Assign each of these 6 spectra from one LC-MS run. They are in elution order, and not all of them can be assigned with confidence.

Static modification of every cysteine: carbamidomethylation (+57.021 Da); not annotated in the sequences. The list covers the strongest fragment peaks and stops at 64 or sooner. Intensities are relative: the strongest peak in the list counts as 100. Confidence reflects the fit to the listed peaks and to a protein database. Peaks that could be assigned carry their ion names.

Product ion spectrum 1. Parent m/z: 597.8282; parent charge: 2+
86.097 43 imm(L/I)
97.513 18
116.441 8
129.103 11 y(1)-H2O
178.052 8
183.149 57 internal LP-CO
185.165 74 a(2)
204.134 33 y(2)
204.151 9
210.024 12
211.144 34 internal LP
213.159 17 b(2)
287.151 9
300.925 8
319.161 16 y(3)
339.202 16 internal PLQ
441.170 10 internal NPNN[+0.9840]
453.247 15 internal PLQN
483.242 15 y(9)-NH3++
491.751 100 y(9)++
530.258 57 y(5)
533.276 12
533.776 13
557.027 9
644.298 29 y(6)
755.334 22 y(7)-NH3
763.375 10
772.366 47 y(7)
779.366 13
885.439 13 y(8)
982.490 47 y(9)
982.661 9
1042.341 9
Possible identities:
* VLPLQNPNN[+0.9840]GK (0.98)
PTMs: deamidation on N9; Chemical formula: C52H87N15O17; Bonds covered: 7 of 10; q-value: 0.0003; Order not shown by the fragments: V1-L2, P7-N8, G10-K11

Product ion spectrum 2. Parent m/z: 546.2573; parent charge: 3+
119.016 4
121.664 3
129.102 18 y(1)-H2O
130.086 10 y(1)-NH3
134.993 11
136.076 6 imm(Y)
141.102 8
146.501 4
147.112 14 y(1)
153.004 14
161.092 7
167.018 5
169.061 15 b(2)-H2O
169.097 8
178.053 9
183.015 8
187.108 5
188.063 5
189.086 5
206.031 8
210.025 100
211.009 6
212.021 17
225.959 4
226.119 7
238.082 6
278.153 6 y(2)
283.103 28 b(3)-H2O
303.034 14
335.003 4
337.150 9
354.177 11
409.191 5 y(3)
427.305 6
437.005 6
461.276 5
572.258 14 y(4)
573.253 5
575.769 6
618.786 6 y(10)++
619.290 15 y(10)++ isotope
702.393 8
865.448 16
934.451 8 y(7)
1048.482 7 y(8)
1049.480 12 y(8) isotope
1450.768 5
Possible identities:
* EGNVSTNSFKYMMK picked at isotope +1 (0.98)
PTMs: none; Chemical formula: C70H110N18O23S2; Bonds covered: 7 of 13; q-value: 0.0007; Order not shown by the fragments: E1-V4, S5-T6, S8-K10

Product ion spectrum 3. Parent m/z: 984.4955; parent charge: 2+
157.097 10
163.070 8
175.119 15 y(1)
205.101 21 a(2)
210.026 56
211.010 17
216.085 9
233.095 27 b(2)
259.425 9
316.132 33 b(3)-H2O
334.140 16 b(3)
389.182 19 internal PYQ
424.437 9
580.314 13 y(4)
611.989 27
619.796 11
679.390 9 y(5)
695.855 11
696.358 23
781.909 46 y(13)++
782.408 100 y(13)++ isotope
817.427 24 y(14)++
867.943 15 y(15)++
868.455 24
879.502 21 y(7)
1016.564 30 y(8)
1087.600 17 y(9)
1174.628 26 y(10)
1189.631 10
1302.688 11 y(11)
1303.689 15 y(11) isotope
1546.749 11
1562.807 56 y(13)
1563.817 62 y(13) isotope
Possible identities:
* TMTAPYQSAHSLVNKYR picked at isotope +1 (0.99)
PTMs: none; Chemical formula: C86H135N25O26S; Bonds covered: 11 of 16; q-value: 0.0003; Order not shown by the fragments: T1-M2, P5-Y6, S11-L12, N14-Y16

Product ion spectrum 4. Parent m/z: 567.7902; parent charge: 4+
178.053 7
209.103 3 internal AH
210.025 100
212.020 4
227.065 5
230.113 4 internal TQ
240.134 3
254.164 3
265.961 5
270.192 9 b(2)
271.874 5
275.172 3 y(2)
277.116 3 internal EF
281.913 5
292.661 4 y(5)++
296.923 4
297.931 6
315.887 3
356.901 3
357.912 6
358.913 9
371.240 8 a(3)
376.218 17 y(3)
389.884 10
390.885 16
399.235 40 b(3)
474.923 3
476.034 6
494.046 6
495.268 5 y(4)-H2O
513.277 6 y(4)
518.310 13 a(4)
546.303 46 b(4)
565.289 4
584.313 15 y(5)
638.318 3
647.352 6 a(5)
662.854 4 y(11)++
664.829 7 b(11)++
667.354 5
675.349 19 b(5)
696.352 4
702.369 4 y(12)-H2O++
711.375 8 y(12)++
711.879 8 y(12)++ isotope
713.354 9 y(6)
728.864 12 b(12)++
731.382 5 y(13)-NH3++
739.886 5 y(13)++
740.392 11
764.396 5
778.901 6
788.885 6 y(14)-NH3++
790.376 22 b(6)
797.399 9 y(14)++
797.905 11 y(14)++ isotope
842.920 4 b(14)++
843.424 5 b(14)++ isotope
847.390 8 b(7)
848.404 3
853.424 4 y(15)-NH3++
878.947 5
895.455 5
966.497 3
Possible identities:
* RLEFEN[+0.9840]GPLRDQVEAHTQK (0.99)
PTMs: deamidation on N6; Chemical formula: C97H154N30O33; Bonds covered: 14 of 18; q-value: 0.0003; Order not shown by the fragments: R1-L2, L9-D11, Q18-K19

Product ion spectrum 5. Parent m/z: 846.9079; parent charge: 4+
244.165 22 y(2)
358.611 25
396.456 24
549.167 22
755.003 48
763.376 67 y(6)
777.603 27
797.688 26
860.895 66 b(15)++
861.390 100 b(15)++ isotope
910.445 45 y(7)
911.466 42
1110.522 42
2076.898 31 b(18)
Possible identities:
* ERSWETKTVGEESSNPVCNALVFPYCVPK picked at isotope +1 (0.60)

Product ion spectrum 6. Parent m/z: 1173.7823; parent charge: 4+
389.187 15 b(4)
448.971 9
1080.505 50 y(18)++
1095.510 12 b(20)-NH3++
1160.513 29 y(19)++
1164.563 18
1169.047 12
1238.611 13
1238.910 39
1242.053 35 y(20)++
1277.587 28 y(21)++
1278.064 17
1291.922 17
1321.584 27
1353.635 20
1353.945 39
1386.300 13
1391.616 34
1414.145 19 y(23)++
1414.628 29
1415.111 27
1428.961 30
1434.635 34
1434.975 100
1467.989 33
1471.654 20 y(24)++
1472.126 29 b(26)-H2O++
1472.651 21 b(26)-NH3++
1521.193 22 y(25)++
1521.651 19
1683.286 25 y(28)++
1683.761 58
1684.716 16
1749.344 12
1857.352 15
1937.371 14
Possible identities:
* TGMVENGQCPLHPNIVDWSAYCPSCSWRPNMEAIAEEVQR picked at isotope +3 (0.45)
* TGMVEN[+0.9840]GQCPLHPNIVDWSAYCPSCSWRPNMEAIAEEVQR picked at isotope +2 (0.05)
* TGMVENGQCPLHPN[+0.9840]IVDWSAYCPSCSWRPNMEAIAEEVQR picked at isotope +2 (0.05)
The 1 Da shift has two readings: isotope or deamidation.

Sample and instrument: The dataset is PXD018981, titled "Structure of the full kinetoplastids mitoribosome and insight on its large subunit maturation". Species in the dataset: Leishmania tarentolae and Trypanosoma cruzi cruzi. The proteins were cleaved with trypsin. Instrument used: Q Exactive.